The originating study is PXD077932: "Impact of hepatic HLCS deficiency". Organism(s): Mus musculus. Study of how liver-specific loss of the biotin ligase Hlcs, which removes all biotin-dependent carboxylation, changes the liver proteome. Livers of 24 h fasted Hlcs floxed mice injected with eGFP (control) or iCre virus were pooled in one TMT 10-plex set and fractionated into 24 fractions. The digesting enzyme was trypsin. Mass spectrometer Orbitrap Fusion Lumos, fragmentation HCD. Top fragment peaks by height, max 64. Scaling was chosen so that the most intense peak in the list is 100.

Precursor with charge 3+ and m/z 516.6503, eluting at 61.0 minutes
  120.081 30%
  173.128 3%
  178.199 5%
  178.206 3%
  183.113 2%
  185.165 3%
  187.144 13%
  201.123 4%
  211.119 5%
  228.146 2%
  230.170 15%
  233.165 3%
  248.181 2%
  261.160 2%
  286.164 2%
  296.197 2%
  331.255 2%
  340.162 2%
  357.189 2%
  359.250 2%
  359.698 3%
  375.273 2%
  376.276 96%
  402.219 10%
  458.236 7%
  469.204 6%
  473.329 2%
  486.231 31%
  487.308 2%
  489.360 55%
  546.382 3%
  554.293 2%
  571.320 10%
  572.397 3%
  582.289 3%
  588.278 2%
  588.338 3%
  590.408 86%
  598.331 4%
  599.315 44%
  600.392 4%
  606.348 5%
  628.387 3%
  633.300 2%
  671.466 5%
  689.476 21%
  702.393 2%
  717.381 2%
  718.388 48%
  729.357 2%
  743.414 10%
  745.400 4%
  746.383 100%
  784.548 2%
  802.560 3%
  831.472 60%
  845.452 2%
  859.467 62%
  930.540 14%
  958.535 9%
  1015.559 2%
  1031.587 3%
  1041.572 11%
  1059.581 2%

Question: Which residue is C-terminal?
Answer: Lysine (K)

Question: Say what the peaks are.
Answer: y1 376.276, y2 489.360, y3 590.408, y4 689.476, y5 802.560, b2 228.146, b3 357.189, b4 486.231, b5 599.315, b6 746.383, b7 859.467, b8 958.535, b9 1059.581, y1-NH3 359.250, y3-H2O 572.397, y4-H2O 671.466, y5-H2O 784.548, b2-NH3 211.119, b3-NH3 340.162, b4-NH3 469.204, b5-NH3 582.289, b6-NH3 729.357, b9-H2O 1041.572, a4 458.236, a5 571.320, a6 718.388, a7 831.472, a8 930.540, a9 1031.587, int(VT-CO) 173.128, int(VT-H2O) 183.113, int(VT) 201.123, int(IF-CO) 233.165, int(IF) 261.160, imm. F 120.081, intact tag 230.170

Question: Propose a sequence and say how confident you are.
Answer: AREEIFLVTLK[+229.1629], probability 0.99

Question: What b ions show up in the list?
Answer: b2, b3, b4, b5, b6, b7, b8 and b9.